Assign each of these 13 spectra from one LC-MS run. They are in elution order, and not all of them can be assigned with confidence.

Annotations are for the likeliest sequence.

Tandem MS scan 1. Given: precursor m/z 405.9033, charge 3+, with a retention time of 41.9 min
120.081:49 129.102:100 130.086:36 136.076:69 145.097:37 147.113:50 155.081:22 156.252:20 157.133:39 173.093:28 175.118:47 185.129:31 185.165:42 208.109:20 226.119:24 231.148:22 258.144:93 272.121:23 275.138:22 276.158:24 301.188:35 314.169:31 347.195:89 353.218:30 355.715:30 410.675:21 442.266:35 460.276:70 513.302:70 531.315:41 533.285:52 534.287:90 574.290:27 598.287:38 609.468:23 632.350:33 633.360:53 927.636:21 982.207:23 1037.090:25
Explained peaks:
147.113 → y1+ +K
276.158 → y2+ +T[Formyl]
347.195 → y3+ +A
460.276 → y4+ +L
531.315 → y5+ +A
632.350 → y6+ +T
442.266 → b4+
513.302 → b5+ +A
129.102 → y1-H2O+
130.086 → y1-NH3+
258.144 → y2-H2O+
353.218 → b3-H2O+
272.121 → int. EAA
314.169 → int. LEA
Best hit: KLEAAATALAT[Formyl]K, very likely

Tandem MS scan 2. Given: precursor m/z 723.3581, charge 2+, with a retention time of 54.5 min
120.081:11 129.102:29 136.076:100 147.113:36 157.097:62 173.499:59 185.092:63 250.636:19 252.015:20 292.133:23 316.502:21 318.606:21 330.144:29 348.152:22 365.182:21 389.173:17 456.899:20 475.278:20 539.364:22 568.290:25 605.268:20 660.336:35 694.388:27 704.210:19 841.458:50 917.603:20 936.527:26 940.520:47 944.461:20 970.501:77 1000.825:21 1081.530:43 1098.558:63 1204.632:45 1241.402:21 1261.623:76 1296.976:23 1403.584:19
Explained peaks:
147.113 → y1+ +K
694.388 → y6+
841.458 → y7+ +F
970.501 → y8+ +E
1098.558 → y9+ +Q
1261.623 → y10+ +Y
185.092 → b2+ +SP
348.152 → b3+ +Y
129.102 → y1-H2O+
1081.530 → y9-NH3+
330.144 → b3-H2O+
157.097 → a2+
120.081 → F immonium
136.076 → Y immonium
Best hit: SPYQEFTD[Dehydrated]HLVK, likely; else SPYQEFT[Dehydrated]DHLVK, long shot

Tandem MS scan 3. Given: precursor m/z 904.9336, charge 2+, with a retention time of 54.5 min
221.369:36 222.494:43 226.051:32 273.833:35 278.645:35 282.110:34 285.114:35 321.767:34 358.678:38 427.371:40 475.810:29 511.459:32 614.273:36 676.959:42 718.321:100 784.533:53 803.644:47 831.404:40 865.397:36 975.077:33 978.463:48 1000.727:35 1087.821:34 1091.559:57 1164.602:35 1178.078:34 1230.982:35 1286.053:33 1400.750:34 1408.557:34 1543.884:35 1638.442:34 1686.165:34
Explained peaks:
718.321 → y6+
831.404 → y7+ +L
614.273 → b6+
865.397 → b8+ +HN
978.463 → b9+ +I
1091.559 → b10+ +L
282.110 → b3-H2O+
Best hit: [Formyl]-SSPSNIHNILPEC[Carbamidomethyl]ANK, long shot

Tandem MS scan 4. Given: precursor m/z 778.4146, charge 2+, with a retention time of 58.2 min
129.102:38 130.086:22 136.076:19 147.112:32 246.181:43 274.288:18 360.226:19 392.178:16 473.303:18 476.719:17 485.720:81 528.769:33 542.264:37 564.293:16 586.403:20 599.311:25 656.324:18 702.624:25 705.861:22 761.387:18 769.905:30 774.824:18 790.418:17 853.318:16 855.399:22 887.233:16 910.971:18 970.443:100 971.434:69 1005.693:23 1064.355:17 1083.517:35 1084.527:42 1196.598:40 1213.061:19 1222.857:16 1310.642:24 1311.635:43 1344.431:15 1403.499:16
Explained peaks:
147.112 → y1+ +K
246.181 → y2+ +V
360.226 → y3+ +N
473.303 → y4+ +L
586.403 → y5+ +L
564.293 → b4+
855.399 → b6+ +YQ
970.443 → b7+ +D
485.720 → b7++
1083.517 → b8+ +L
542.264 → b8++
1196.598 → b9+ +L
1310.642 → b10+ +N
129.102 → y1-H2O+
130.086 → y1-NH3+
476.719 → b7-H2O++
769.905 → precursor-NH3++
136.076 → Y immonium
1084.527 → b8+ 13C
Best hit: [Formyl]-HLREYQDLLNVK, likely

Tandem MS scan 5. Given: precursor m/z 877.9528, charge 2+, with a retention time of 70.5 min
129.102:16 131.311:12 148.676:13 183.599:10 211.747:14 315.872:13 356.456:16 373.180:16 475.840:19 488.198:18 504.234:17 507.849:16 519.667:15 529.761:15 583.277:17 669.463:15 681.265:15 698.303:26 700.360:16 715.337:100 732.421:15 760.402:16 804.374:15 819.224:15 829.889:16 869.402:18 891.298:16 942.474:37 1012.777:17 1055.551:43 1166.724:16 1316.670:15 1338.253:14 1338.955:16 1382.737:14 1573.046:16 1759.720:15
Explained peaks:
504.234 → y4+
715.337 → y6+ +PN
942.474 → y8+ +NL
1055.551 → y9+ +I
1382.737 → y12+ +DLV
488.198 → b5+
700.360 → b7+ +LV
129.102 → y1-H2O+
698.303 → y6-NH3+
583.277 → b6-H2O+
Best hit: DGSIDLVINLPNNNT[Formyl]K, long shot

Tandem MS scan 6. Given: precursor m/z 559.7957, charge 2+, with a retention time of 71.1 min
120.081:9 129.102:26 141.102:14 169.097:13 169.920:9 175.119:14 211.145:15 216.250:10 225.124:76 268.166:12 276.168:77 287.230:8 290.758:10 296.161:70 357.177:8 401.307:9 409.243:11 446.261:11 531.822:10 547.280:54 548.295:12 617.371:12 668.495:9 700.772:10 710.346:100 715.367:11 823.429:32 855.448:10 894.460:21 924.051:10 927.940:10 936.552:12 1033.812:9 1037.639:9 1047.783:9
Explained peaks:
175.119 → y1+ +R
276.168 → y2+ +T
547.280 → y5+ +GVD
710.346 → y6+ +Y
823.429 → y7+ +I
894.460 → y8+ +A
225.124 → b2+ +[Formyl]-VP
296.161 → b3+ +A
409.243 → b4+ +I
268.166 → a3+
141.102 → int. PA-CO
169.097 → int. PA
Best hit: [Formyl]-VPAIYGVDTR, very likely

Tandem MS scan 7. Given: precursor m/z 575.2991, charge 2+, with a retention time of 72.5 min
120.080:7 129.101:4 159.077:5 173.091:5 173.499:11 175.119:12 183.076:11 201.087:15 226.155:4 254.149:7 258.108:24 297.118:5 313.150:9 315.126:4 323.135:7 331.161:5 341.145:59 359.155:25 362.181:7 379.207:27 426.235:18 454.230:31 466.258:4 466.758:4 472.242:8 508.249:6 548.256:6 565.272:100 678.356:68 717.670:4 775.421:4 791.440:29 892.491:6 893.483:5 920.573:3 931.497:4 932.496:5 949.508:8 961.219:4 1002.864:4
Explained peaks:
175.119 → y1+ +R
379.207 → y3+ +GF
508.249 → y4+ +E
565.272 → y5+ +G
678.356 → y6+ +L
791.440 → y7+ +L
892.491 → y8+ +T
949.508 → y9+ +G
201.087 → b2+ +[Formyl]-TA
258.108 → b3+ +G
359.155 → b4+ +T
472.242 → b5+ +L
362.181 → y3-NH3+
931.497 → y9-H2O+
466.258 → y9-H2O++
183.076 → b2-H2O+
341.145 → b4-H2O+
454.230 → b5-H2O+
173.091 → a2+
331.161 → a4+
159.077 → int. GT
120.080 → F immonium
466.758 → y9-H2O++ 13C
932.496 → y9-H2O+ 13C
Best hit: [Formyl]-TAGTLLGEGFR, very likely

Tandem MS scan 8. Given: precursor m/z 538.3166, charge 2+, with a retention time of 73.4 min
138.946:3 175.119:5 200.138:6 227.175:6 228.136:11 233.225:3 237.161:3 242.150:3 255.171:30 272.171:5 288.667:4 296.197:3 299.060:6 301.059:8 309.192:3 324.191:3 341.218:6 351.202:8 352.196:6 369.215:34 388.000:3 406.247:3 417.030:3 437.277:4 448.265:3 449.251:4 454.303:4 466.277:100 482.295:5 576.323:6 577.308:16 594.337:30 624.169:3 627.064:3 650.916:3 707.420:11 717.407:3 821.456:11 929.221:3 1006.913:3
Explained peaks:
175.119 → y1+ +R
272.171 → y2+ +P
466.277 → y4+ +PP
594.337 → y5+ +Q
821.456 → y7+ +NI
255.171 → b2+ +[Formyl]-LL
369.215 → b3+ +N
482.295 → b4+ +I
707.420 → b6+ +QP
352.196 → y3-NH3+
448.265 → y4-H2O+
449.251 → y4-NH3+
577.308 → y5-NH3+
237.161 → b2-H2O+
351.202 → b3-H2O+
227.175 → a2+
341.218 → a3+
454.303 → a4+
200.138 → int. LN-CO
228.136 → int. LN
242.150 → int. IQ
Best hit: [Formyl]-LLNIQPPPR, very likely

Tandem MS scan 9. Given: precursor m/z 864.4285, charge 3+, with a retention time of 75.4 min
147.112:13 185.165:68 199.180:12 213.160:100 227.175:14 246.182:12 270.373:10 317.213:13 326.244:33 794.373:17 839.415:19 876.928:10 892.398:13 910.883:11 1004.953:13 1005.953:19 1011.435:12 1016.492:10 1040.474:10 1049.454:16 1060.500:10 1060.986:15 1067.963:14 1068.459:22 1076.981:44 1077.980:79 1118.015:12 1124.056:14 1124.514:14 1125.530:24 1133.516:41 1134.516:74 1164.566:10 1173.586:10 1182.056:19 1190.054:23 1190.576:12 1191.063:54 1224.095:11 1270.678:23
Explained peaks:
147.112 → y1+ +K
246.182 → y2+ +V
317.213 → y3+ +A
839.415 → y8+
1004.953 → y20++
1076.981 → y22++ +GS
1133.516 → y23++ +L
1190.054 → y24++ +I
213.160 → b2+ +VL
326.244 → b3+ +I
1067.963 → y22-H2O++
1068.459 → y22-NH3++
1124.514 → y23-H2O++
185.165 → a2+
199.180 → int. LI-CO
227.175 → int. LI
Best hit: VLILGSGGLSIGQAGEFDYSGSQAVK plus a calcium ion in place of two protons (+37.947 Da), site not determined, toss-up

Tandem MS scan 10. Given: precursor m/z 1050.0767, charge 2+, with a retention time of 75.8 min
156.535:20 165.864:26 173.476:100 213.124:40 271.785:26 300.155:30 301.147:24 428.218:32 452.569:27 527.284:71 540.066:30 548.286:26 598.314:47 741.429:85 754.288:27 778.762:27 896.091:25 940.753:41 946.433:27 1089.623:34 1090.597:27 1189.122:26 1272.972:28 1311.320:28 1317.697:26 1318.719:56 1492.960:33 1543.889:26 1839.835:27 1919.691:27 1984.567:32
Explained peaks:
741.429 → y7+
1089.623 → y10+ +GYK
1317.697 → y12+ +DL
213.124 → b2+ +[Formyl]-IA
300.155 → b3+ +S
428.218 → b4+ +Q
527.284 → b5+ +V
598.314 → b6+ +A
Best hit: [Formyl]-IASQVAALDLGYKPGVEAIR, toss-up

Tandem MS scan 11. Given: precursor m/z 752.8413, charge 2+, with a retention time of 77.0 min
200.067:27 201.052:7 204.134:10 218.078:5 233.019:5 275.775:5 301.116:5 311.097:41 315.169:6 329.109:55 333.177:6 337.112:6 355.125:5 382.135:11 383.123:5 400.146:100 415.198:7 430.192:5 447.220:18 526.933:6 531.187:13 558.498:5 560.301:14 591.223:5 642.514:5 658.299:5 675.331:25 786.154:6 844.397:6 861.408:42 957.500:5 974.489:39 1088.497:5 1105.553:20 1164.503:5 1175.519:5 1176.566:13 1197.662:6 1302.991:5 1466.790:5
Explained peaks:
204.134 → y2+ +GK
333.177 → y3+ +E
447.220 → y4+ +N
560.301 → y5+ +L
675.331 → y6+ +D
861.408 → y7+ +W
974.489 → y8+ +L
1176.566 → y10+ +AM
201.052 → b2+ +[Formyl]-DG
329.109 → b3+ +Q
400.146 → b4+ +A
531.187 → b5+ +M
315.169 → y3-H2O+
430.192 → y4-NH3+
658.299 → y6-NH3+
1088.497 → y9-NH3+
311.097 → b3-H2O+
382.135 → b4-H2O+
383.123 → b4-NH3+
301.116 → a3+
415.198 → int. LWD
Best hit: [Formyl]-DGQAMLWDLNEGK, very likely

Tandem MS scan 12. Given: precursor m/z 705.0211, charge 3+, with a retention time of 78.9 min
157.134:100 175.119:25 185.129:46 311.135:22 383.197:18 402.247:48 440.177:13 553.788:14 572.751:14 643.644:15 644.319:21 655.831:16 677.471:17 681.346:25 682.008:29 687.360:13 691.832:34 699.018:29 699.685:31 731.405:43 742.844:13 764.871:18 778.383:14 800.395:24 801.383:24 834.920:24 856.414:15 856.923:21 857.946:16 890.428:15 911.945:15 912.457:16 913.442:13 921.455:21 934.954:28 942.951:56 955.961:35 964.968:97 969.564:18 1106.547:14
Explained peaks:
175.119 → y1+ +R
402.247 → y3+ +QV
731.405 → y6+ +TLD
572.751 → y9++ +PYD[Cation:Ca]
764.871 → y13++
800.395 → y14++ +A
856.923 → y15++ +I
921.455 → y16++ +E
964.968 → y17++ +S
643.644 → y17+++
681.346 → y18+++ +L
185.129 → b2+ +AL
969.564 → b10+
955.961 → y17-H2O++
383.197 → b4-H2O+
157.134 → a2+
699.018 → precursor-H2O+++
Best hit: ALSEIAGITLPYDTLDQVR with a calcium ion in place of two protons (+37.947 Da) (unlocalised), very likely

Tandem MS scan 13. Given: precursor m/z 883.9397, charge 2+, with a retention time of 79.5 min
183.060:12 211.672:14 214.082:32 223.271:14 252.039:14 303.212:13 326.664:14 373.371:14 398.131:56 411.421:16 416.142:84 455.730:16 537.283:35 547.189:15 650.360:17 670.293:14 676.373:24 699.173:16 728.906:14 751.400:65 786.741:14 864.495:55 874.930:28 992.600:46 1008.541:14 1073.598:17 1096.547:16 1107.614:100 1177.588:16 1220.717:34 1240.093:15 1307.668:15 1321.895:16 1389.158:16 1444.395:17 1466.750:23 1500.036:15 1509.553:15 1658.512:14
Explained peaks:
537.283 → y4+
650.360 → y5+ +L
751.400 → y6+ +T
864.495 → y7+ +L
992.600 → y8+ +K
1107.614 → y9+ +D
1220.717 → y10+ +I
676.373 → y11++ +M
1466.750 → y12+ +D
214.082 → b2+ +[Formyl]-NA
416.142 → b4+ +SD
547.189 → b5+ +M
398.131 → b4-H2O+
874.930 → precursor-H2O++
Best hit: [Formyl]-NASDMIDKLTLTFNR, very likely

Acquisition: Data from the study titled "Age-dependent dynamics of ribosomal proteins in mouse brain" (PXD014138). Source species: Mus musculus. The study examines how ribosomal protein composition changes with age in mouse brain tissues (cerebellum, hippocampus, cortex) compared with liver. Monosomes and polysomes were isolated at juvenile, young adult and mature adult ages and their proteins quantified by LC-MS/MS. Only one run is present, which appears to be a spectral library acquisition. Recorded for this sample: strain: CD-1 IGS. Proteolytic enzyme: trypsin. MS used: Orbitrap Fusion.